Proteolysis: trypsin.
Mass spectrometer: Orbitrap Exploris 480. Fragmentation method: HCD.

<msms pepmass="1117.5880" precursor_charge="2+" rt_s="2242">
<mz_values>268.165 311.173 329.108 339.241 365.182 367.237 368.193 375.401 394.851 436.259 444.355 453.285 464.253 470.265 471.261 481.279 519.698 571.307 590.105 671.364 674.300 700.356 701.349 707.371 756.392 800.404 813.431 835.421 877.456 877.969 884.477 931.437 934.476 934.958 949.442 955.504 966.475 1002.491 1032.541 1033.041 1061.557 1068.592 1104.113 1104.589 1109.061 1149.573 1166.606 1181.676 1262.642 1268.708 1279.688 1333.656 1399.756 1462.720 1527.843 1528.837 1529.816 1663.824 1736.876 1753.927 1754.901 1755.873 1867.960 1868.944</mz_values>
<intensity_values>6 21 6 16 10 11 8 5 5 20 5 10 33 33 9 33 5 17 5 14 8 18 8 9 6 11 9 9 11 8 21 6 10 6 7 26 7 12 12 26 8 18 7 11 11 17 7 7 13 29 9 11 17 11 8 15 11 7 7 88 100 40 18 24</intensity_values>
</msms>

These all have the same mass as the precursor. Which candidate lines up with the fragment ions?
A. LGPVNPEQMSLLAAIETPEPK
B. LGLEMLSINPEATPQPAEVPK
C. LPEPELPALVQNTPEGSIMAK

Option A. b and y ions matched in the spectrum: 23 for A, 3 for B and 0 for C.

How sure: 99%
Assignments: y4 at 470.265; y5 at 571.307; y6 at 700.356; y7 at 813.431; y8 at 884.477; y9 at 955.504; y10 at 1068.592; y11 at 1181.676; y12 at 1268.708; y13 at 1399.756; y16 at 1753.927; y16 2+ at 877.456; y17 at 1867.960; y17 2+ at 934.476; y19 2+ at 1032.541; b3 at 268.165; b4 at 367.237; b5 at 481.279; b7 at 707.371; b8 at 835.421; b9 at 966.475; b11 at 1166.606; b12 at 1279.688; y16-NH3 at 1736.876; b5-NH3 at 464.253; b9-NH3 at 949.442; b11-NH3 at 1149.573; b12-NH3 at 1262.642; b13-NH3 at 1333.656; a4 at 339.241; a5 at 453.285; prec-NH3 2+ at 1109.061; int(PVN) at 311.173; int(GPVN) at 368.193; y19 2+ 13C at 1033.041